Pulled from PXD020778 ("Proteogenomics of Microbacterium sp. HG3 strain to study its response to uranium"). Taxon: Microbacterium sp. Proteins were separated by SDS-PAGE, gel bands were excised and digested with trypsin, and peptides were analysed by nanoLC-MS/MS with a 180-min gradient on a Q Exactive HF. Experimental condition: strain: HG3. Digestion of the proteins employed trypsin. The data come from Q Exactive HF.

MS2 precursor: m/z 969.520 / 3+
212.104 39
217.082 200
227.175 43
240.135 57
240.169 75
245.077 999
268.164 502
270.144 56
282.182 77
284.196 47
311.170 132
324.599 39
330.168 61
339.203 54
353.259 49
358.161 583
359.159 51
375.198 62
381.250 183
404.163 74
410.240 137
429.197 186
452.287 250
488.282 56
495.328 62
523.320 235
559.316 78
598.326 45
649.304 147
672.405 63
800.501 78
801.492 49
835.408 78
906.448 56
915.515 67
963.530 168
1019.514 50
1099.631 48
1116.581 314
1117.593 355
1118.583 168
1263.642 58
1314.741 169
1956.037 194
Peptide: DELAPAVLAAPSENTLNTALDKLALAER
How sure: 0.90
Formula: C126H212N34O44; Calculated monoisotopic mass: 2905.5397 Da; Explained intensity: 71%; Observed mass: 2905.538 Da
Peak assignments:
a2: 217.082
int(APA): 240.135
b2: 245.077
int(PAV): 268.164
int(LAP): 282.182
int(AVL): 284.196
a3: 330.168
int(APAV): 339.203
b3: 358.161
y3: 375.198
int(PAVL): 381.250
b4: 429.197
int(PAVLA): 452.287
y4: 488.282
int(PAVLAA): 523.320
y5: 559.316
y6: 672.405
y7: 800.501
y8: 915.515
y10: 1099.631
b12-18: 1117.593
y12: 1314.741
y18: 1956.037